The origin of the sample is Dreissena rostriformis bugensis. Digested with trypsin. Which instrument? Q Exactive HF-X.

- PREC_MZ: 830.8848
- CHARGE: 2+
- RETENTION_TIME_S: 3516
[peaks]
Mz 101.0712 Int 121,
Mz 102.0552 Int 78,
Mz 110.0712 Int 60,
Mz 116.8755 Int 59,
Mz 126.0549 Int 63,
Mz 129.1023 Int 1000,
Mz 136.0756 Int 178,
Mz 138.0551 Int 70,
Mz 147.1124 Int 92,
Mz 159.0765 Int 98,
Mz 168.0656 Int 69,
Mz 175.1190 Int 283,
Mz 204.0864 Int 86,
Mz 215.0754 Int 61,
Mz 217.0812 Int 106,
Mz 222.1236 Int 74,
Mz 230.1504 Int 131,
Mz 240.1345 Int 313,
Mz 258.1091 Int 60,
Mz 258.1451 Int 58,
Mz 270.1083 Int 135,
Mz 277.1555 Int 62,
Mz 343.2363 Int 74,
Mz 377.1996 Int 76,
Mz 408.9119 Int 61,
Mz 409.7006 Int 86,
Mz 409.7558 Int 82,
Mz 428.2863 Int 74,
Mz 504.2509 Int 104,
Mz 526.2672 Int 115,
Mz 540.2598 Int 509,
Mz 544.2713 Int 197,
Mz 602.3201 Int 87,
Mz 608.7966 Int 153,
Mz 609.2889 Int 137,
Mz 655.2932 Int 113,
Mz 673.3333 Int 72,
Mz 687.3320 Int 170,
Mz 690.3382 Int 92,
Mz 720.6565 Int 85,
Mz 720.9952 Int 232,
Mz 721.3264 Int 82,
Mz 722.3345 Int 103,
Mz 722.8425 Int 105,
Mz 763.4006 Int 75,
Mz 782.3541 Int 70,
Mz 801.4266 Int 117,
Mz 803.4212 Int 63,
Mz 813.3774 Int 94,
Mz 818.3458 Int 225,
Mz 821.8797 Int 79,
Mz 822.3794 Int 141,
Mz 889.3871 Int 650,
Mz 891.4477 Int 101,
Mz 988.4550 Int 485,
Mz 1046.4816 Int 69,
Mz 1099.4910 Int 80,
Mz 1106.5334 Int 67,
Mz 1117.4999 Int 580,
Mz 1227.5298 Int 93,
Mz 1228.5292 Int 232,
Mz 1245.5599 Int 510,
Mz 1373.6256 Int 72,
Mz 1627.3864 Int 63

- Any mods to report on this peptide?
  No modification to report.

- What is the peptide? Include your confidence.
  GTEKQEVAYDYAMR
Est. probability: 0.99

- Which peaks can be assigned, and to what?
  175.1190 [y1], 377.1996 [y3], 540.2598 [y4], 655.2932 [y5], 818.3458 [y6], 889.3871 [y7], 988.4550 [y8], 1117.4999 [y9], 1245.5599 [y10], 687.3320 [y11^2], 159.0765 [b2], 544.2713 [b5], 1099.4910 [y9-18], 1228.5292 [y10-17], 270.1083 [b3-18], 526.2672 [b5-18], 821.8797 [precursor-18^2], 822.3794 [precursor-17^2], 230.1504 [int(EK-28)], 240.1345 [int(EK-18)], 258.1091 [int(QE)], 258.1451 [int(EK)], 101.0712 [imm. Q], 102.0552 [imm. E], 136.0756 [imm. Y]

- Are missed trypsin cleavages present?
  missed=1; after K4.

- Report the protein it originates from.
  alpha-mannosidase (DPMN_035724, A0A9D4M9P2, Dreissena polymorpha), residues 743 to 756.

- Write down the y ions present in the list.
  y1, y3, y4, y5, y6, y7, y8, y9, y10 and y11.